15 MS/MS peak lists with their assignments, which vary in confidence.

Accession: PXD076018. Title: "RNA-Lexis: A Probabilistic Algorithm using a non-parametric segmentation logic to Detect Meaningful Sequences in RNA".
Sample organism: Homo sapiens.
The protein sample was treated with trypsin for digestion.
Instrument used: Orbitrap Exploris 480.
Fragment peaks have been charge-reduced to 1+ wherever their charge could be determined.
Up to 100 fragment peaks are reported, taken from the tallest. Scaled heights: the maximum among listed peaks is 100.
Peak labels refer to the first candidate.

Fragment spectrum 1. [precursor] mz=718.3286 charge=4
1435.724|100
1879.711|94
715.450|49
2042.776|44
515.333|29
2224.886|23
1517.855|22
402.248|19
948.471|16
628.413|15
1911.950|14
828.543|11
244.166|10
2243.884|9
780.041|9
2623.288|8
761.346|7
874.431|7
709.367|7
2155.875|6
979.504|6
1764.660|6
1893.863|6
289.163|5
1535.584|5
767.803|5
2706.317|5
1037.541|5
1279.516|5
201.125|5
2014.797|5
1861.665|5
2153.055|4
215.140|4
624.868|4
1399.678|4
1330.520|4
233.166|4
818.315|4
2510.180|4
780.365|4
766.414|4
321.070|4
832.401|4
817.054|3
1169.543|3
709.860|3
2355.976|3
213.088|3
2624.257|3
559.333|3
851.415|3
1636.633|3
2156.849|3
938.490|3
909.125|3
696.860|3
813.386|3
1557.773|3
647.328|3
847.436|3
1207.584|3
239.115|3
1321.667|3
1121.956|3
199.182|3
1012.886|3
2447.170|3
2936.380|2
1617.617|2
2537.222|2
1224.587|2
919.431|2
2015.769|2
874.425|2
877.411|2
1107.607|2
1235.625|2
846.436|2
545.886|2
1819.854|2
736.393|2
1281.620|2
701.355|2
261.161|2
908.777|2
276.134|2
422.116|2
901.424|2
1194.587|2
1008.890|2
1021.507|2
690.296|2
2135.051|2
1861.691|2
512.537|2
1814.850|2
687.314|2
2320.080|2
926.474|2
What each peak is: {"201.125": "LS internal", "289.163": "y2+", "321.070": "b2+", "402.248": "y3+", "422.116": "b3+", "515.333": "y4+", "545.886": "b13+++", "628.413": "y5+", "715.450": "y6+", "767.803": "b12++", "818.315": "b13++", "828.543": "y7+", "1012.886": "b16-H2O++", "1121.956": "b18++", "1617.617": "b13-H2O+", "1861.691": "b15-H2O+", "1879.711": "b15+", "2014.797": "a16+", "2042.776": "b16+", "2155.875": "b17+", "2224.886": "b18-H2O+", "2355.976": "b19+"}
Possible sequences:
1. C[+57.0215]C[+57.0215]TKPES[-18.0106]ERM[+15.9949]PC[+57.0215]TEDYLSLILNR - 0.35
2. C[+57.0215]C[+57.0215]TKPE[-18.0106]SERM[+15.9949]PC[+57.0215]TEDYLSLILNR - 0.20
3. C[+57.0215]C[+57.0215]TKPESE[-18.0106]RM[+15.9949]PC[+57.0215]TEDYLSLILNR - 0.20
4. C[+57.0215]C[+57.0215]TKPESERM[+15.9949]PC[+57.0215]T[-18.0106]EDYLSLILNR - 0.05
Precursor neutral mass: 2869.285 Da

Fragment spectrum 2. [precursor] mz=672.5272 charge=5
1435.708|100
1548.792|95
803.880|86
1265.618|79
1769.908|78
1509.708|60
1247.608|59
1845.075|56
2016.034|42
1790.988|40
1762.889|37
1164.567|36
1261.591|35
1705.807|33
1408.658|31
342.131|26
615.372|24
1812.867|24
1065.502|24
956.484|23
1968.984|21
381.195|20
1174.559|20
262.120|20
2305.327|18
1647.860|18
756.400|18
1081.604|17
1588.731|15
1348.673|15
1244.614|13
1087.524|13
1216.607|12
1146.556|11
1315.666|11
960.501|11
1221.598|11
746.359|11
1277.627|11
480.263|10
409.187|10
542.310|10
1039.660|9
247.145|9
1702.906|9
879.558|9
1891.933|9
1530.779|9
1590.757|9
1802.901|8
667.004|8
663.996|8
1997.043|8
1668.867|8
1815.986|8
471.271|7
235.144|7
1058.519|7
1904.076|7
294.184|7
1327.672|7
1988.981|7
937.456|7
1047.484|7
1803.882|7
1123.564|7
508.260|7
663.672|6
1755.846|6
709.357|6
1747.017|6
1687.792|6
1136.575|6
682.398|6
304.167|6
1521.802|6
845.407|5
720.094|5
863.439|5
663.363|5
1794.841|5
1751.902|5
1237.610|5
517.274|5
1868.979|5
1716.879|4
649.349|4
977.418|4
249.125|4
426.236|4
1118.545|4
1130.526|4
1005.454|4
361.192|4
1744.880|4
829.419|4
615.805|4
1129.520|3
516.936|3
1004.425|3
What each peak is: {"294.184": "y2+", "342.131": "PED internal", "649.349": "y5+", "746.359": "b13++", "803.880": "b14++", "863.439": "y7+", "960.501": "y8+", "1047.484": "b9-H2O+", "1065.502": "b9+", "1118.545": "b20++", "1123.564": "y9+", "1136.575": "a10+", "1146.556": "b10-H2O+", "1164.567": "b10+", "1247.608": "b11-H2O+", "1265.618": "b11+", "1435.708": "y12-H2O+", "1588.731": "b14-H2O+", "1687.792": "b15-H2O+", "1705.807": "b15+"}
Possible sequences:
1. ELVDRHGEEVTPEDVLSAAM[+57.0215]YPDVFAHFK - 0.40
Precursor neutral mass: 3357.600 Da

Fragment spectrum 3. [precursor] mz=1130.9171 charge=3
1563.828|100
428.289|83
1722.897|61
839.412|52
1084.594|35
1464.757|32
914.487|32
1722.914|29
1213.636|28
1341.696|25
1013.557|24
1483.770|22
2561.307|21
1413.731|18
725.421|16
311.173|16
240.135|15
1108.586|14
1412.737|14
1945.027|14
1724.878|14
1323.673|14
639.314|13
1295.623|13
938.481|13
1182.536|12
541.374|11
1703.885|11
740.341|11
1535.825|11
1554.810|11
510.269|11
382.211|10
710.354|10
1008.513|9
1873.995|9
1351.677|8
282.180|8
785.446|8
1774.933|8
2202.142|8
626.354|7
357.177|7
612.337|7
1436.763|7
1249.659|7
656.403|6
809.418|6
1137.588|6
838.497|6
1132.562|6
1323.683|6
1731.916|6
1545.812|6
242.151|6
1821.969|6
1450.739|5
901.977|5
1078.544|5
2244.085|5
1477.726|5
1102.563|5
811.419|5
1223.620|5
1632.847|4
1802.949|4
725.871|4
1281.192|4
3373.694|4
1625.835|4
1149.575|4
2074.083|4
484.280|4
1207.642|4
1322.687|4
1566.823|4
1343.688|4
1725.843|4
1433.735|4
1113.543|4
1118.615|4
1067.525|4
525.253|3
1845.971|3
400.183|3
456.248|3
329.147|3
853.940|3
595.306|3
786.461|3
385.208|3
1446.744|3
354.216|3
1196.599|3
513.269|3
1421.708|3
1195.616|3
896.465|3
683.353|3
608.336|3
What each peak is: no assignments
Possible sequences: unassigned
Precursor neutral mass: 3389.729 Da

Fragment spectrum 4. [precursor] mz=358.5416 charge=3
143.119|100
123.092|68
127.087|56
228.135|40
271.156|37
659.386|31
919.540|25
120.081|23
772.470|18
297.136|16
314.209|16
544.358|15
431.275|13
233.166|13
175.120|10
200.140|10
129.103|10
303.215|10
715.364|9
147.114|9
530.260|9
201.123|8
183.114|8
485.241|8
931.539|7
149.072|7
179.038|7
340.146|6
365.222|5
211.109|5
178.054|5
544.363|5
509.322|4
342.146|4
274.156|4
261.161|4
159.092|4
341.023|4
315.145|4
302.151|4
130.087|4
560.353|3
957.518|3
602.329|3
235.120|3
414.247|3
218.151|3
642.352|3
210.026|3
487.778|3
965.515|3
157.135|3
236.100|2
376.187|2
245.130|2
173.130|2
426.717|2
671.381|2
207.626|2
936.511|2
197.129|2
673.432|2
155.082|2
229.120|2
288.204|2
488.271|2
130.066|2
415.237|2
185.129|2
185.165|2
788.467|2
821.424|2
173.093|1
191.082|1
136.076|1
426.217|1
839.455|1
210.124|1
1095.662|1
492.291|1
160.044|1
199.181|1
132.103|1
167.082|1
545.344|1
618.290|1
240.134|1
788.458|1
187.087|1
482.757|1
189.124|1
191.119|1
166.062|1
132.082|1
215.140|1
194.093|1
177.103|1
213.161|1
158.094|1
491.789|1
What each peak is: {"120.081": "immonium F", "127.087": "a1+", "155.082": "b1+", "158.094": "y1-NH3+", "175.120": "y1+", "207.626": "y3-NH3++", "274.156": "a2+", "302.151": "b2+", "303.215": "y2+", "376.187": "FLD internal", "414.247": "y3-NH3+", "415.237": "b3+", "431.275": "y3+", "530.260": "b4+", "544.358": "y4+", "659.386": "y5+", "772.470": "y6+", "919.540": "y7+"}
Possible sequences:
1. [+57.0215]-PFLDIQKR - 0.90
Mass error: +0.0 ppm
Precursor neutral mass: 1072.603 Da
Residues the ladder does not order: none

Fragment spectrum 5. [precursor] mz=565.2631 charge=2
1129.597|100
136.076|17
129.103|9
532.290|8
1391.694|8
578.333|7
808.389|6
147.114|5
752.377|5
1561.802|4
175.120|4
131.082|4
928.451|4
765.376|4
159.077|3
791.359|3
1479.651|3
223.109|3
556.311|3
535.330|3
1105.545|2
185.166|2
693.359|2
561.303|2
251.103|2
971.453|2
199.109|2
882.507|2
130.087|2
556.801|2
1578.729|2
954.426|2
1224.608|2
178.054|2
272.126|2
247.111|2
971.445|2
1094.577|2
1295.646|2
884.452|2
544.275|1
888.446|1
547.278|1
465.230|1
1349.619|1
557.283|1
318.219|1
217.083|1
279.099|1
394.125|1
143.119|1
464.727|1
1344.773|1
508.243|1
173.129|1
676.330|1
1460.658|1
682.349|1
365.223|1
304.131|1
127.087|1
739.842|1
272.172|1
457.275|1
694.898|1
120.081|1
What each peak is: {"129.103": "y1-H2O+", "130.087": "y1-NH3+", "131.082": "a2+", "136.076": "immonium Y", "147.114": "y1+", "159.077": "b2+", "304.131": "b3-H2O+", "318.219": "y2+", "394.125": "YDD internal", "561.303": "y4-NH3+", "578.333": "y4+", "676.330": "y5-NH3+", "693.359": "y5+", "791.359": "y6-NH3+", "808.389": "y6+", "954.426": "y7-NH3+", "971.445": "y7+"}
Possible sequences:
1. ASYDDPYK[+43.0058]K - 0.90
Mass error: +2.6 ppm
Precursor neutral mass: 1128.512 Da
Residues the ladder does not order: A1-S2, P6-Y7

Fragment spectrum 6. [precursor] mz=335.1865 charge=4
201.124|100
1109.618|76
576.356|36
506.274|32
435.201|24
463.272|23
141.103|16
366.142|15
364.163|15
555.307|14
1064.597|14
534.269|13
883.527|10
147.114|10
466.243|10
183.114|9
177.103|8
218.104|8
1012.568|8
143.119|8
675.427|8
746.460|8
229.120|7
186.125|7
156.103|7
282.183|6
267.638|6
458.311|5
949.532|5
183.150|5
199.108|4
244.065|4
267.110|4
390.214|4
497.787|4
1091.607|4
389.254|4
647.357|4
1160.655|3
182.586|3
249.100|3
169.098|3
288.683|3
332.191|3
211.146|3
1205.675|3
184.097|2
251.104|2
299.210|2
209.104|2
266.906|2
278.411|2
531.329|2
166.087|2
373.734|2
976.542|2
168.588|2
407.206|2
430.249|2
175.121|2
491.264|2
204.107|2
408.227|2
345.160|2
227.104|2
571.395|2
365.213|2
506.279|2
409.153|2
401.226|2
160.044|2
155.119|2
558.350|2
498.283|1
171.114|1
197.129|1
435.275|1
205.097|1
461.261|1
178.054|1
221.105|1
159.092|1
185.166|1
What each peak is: {"143.119": "AV-CO internal", "147.114": "y1+", "171.114": "AV internal", "183.150": "LP-CO internal", "199.108": "PE-CO internal", "201.124": "a2+", "209.104": "HA internal", "211.146": "LP internal", "227.104": "PE internal", "229.120": "b2+", "249.100": "EH-H2O internal", "267.110": "EH internal", "288.683": "y4++", "299.210": "LK[+57.0215] internal", "364.163": "PEH internal", "373.734": "y6++", "430.249": "LK[+57.0215]M internal", "435.201": "PEHA internal", "463.272": "y3+", "497.787": "y8-H2O++", "534.269": "PEHAV internal", "555.307": "y9++", "558.350": "y4-H2O+", "576.356": "y4+", "647.357": "PEHAVL internal", "675.427": "y5+", "746.460": "y6+", "883.527": "y7+", "1012.568": "y8+", "1091.607": "y9-H2O+", "1109.618": "y9+", "1205.675": "y10-NH3+"}
Possible sequences:
1. DLPEHAVLK[+57.0215]MK - 0.55
2. DLPEHAVLKM[+57.0215]K - 0.20
Precursor neutral mass: 1336.717 Da

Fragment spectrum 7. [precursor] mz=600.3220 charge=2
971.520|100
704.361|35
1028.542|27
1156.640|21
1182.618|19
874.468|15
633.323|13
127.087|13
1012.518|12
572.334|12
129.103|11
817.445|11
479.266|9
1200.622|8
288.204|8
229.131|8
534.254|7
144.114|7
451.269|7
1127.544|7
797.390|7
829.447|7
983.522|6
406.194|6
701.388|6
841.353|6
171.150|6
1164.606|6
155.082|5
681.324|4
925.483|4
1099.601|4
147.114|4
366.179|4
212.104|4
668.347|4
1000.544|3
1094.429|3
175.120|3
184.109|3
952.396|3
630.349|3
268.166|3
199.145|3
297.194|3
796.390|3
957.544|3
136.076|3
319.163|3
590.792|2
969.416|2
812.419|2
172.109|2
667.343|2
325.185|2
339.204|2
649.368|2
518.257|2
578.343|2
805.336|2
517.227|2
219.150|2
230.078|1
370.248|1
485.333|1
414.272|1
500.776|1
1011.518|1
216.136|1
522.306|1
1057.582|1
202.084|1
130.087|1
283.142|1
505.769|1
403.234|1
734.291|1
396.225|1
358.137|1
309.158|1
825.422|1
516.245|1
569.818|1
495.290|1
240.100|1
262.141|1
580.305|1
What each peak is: {"127.087": "GP-CO internal", "129.103": "y1-H2O+", "130.087": "y1-NH3+", "144.114": "a1+", "147.114": "y1+", "155.082": "GP internal", "172.109": "b1+", "212.104": "b2-NH3+", "229.131": "b2+", "262.141": "y2+", "268.166": "PGL internal", "309.158": "b3-NH3+", "319.163": "y3+", "325.185": "b7-NH3++", "339.204": "PGLA internal", "366.179": "b4-NH3+", "406.194": "y4+", "479.266": "b5-NH3+", "505.769": "y11-H2O++", "516.245": "y5-H2O+", "517.227": "y5-NH3+", "534.254": "y5+", "633.323": "y6+", "649.368": "b7-NH3+", "704.361": "y7+", "817.445": "y8+", "874.468": "y9+", "971.520": "y10+", "1011.518": "y11-NH3+", "1028.542": "y11+"}
Possible sequences:
1. [+43.0058]-KGPGLAVQSGDK - 0.65
2. K[+43.0058]GPGLAVQSGDK - 0.25
Precursor neutral mass: 1198.629 Da

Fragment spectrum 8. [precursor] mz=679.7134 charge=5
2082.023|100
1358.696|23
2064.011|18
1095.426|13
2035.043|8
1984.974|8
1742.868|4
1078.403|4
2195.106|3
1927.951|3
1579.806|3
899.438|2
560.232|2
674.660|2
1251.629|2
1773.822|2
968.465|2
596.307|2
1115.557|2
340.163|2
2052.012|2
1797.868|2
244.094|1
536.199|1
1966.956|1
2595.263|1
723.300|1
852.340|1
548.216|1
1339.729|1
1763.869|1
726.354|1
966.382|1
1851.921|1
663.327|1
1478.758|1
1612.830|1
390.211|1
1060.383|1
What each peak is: {"560.232": "b6+", "723.300": "b7+", "852.340": "b8+", "966.382": "b9+", "1078.403": "b10-NH3+", "1095.426": "b10+"}
Possible sequences:
1. SGNSDVYENEIPGGQYTNLHFQAH[+57.0215]SMGLGSK - 0.15
2. SGNSDVYENEIPGGQYTNLH[+57.0215]FQAHSMGLGSK - 0.15
3. SGNSDVYENEIPGGQYTNLHFQAHSM[+57.0215]GLGSK - 0.05
Precursor neutral mass: 3393.531 Da

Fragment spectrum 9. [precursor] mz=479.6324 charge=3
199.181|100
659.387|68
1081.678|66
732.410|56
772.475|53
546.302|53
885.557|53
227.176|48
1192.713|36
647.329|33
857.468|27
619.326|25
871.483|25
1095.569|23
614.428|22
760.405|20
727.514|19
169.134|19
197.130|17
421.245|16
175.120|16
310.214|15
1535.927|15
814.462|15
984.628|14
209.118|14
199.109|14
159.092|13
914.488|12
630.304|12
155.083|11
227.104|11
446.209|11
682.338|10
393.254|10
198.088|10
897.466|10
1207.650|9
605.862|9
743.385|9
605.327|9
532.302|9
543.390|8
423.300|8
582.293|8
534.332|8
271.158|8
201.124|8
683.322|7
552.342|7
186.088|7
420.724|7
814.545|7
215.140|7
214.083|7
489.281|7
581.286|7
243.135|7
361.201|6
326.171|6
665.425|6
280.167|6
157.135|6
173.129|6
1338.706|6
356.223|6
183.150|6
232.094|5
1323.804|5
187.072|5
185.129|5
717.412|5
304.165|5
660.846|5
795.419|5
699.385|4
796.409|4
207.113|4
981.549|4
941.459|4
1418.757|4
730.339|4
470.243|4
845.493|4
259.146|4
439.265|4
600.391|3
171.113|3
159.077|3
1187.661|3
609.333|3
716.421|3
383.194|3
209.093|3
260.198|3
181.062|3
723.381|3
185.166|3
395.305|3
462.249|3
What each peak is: {"169.134": "PV-CO internal", "171.113": "LG internal", "175.120": "y1+", "197.130": "PV internal", "199.109": "EP-CO internal", "199.181": "a2+", "209.093": "EP-H2O internal", "215.140": "LE-CO internal", "227.104": "EP internal", "227.176": "b2+", "243.135": "LE internal", "304.165": "y2+", "310.214": "PVL internal", "326.171": "EPV internal", "356.223": "b3+", "423.300": "PVLL internal", "489.281": "y3+", "534.332": "b5-H2O+", "546.302": "y4+", "552.342": "b5+", "605.862": "y10++", "659.387": "y5+", "665.425": "b6+", "772.475": "y6+", "885.557": "y7+", "984.628": "y8+", "1081.678": "y9+", "1192.713": "y10-H2O+", "1323.804": "y11+"}
Possible sequences:
1. LLEPVLLLGK[+57.0215]ER - 0.75
Precursor neutral mass: 1435.875 Da

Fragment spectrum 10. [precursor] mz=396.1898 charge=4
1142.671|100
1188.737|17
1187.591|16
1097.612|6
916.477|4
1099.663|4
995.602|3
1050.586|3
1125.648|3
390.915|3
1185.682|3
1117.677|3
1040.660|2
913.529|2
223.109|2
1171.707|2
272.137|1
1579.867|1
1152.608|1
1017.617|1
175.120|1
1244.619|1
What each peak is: {"1187.591": "y11+"}
Possible sequences:
1. [+57.0215]-SYSPDGKESPSDKK - 0.25
2. SYSPDGKESPSDK[+57.0215]K - 0.05
3. SYSPDGK[+57.0215]ESPSDKK - 0.05
Precursor neutral mass: 1580.730 Da

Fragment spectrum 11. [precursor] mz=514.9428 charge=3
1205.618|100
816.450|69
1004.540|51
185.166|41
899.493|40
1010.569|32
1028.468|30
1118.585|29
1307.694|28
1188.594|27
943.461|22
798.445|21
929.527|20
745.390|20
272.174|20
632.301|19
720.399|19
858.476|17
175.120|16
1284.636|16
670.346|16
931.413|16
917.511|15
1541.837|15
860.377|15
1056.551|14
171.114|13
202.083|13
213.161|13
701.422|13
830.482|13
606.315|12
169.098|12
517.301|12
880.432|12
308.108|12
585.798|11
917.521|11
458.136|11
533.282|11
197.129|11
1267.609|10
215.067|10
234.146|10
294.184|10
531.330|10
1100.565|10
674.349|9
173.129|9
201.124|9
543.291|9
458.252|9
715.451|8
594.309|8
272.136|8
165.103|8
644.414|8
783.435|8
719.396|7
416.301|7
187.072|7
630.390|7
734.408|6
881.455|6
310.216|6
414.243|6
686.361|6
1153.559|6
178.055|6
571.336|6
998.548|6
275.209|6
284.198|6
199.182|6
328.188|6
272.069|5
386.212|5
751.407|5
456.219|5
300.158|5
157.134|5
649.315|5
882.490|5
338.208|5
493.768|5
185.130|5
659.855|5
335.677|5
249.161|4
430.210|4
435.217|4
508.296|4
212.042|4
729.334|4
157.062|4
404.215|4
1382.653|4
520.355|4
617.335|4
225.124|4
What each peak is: no assignments
Possible sequences: unassigned
Precursor neutral mass: 1541.807 Da

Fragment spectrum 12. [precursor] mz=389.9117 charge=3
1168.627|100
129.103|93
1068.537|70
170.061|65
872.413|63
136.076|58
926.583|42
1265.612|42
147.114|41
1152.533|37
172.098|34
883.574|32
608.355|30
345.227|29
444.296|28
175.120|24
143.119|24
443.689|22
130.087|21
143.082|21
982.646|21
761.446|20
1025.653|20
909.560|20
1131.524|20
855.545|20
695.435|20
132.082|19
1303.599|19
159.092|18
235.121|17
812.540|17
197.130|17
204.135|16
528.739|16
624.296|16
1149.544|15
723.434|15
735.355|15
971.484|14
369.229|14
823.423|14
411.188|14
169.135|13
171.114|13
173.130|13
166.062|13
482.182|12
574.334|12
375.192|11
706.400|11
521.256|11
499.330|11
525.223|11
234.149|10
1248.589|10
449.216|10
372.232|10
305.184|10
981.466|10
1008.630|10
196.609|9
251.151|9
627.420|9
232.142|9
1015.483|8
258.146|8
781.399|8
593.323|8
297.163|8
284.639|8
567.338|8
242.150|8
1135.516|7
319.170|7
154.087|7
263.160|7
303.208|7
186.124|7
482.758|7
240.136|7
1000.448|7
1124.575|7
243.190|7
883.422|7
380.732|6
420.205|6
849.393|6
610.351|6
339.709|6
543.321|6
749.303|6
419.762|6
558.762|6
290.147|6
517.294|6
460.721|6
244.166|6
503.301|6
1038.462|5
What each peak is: {"129.103": "y1-H2O+", "130.087": "y1-NH3+", "143.082": "b2+", "147.114": "y1+", "186.124": "y2-H2O+", "204.135": "y2+", "242.150": "b3+", "303.208": "y3+", "419.762": "y8-NH3++", "499.330": "y5+", "627.420": "y6+", "855.545": "y8+", "909.560": "y9-NH3+", "926.583": "y9+", "1008.630": "y10-NH3+", "1025.653": "y10+"}
Possible sequences:
1. AAVAGK[+43.0058]KPVVGK - 0.35
Precursor neutral mass: 1166.713 Da

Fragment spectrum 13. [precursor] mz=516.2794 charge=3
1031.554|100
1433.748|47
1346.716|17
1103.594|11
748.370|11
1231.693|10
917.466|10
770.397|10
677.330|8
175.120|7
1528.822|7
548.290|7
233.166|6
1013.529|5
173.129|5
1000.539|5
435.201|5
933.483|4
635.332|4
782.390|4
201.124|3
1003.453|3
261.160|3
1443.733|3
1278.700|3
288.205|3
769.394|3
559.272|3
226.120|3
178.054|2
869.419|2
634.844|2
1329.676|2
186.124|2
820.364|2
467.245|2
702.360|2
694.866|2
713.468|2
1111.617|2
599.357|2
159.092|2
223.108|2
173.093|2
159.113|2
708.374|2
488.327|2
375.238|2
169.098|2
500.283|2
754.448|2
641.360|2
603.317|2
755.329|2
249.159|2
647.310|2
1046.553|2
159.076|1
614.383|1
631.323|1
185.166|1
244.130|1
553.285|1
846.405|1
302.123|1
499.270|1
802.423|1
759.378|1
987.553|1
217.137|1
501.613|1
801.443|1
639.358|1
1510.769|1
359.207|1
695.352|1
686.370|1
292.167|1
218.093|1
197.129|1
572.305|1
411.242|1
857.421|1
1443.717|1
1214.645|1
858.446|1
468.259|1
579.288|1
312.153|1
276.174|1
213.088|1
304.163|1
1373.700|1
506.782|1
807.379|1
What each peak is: {"173.129": "a2+", "175.120": "y1+", "201.124": "b2+", "304.163": "y2+", "435.201": "y3+", "467.245": "y7++", "500.283": "b9++", "548.290": "y4+", "677.330": "y5+", "708.374": "y12-H2O++", "748.370": "y6+", "933.483": "y7+", "1103.594": "y9+", "1231.693": "y10+", "1329.676": "y11-NH3+", "1346.716": "y11+", "1433.748": "y12+"}
Possible sequences:
1. LSDKGLK[+57.0215]AELMER - 0.90
Mass error: -1.4 ppm
Precursor neutral mass: 1545.816 Da
Residues the ladder does not order: G5-L6

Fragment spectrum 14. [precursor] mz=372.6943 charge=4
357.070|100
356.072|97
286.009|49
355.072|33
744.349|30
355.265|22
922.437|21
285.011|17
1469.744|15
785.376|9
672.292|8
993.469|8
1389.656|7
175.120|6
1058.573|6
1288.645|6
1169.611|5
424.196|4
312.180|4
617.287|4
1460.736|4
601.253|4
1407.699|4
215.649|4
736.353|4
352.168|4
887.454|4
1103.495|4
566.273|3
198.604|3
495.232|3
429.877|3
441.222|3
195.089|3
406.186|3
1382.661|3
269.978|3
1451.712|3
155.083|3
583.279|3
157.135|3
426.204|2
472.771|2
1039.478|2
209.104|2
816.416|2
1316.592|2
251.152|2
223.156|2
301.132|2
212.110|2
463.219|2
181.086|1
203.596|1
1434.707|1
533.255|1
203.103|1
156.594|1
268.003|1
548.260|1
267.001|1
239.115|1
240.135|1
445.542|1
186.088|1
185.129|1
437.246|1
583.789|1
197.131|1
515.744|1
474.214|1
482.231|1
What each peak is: {"175.120": "y1+", "215.649": "y3++", "437.246": "y6++", "472.771": "y7++", "1058.573": "y8+", "1169.611": "y9-H2O+", "1288.645": "y10+"}
Possible sequences:
1. QATENAK[+57.0215]EEVRR - 0.20
2. [+57.0215]-QATENAKEEVRR - 0.10
Precursor neutral mass: 1486.748 Da

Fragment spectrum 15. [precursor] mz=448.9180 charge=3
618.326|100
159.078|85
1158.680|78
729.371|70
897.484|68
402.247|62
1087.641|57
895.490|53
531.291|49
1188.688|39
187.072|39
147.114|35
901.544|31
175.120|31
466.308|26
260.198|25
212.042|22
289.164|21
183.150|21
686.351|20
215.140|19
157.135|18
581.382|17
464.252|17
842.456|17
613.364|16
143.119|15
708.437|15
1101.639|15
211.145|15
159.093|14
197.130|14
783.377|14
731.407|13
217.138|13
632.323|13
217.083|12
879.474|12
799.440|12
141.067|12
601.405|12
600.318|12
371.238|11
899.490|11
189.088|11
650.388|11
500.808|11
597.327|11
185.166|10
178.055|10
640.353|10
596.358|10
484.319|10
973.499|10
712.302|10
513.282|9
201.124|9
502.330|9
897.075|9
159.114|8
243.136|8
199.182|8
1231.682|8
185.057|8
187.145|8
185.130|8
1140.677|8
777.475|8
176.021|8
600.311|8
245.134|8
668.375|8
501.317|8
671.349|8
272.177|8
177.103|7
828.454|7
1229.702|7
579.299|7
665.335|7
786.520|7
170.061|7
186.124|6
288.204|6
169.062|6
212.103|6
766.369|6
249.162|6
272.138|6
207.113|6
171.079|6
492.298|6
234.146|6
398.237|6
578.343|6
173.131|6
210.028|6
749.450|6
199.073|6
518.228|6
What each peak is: {"147.114": "y1+", "159.078": "a2+", "169.062": "b2-H2O+", "187.072": "b2+", "260.198": "y2+", "484.319": "y4-H2O+", "492.298": "y8-NH3++", "500.808": "y8++", "502.330": "y4+", "786.520": "y6+", "901.544": "y7+", "1087.641": "y9+", "1140.677": "y10-H2O+", "1158.680": "y10+"}
Possible sequences:
1. DAASVDK[+57.0215]VLELK - 0.70
Precursor neutral mass: 1343.732 Da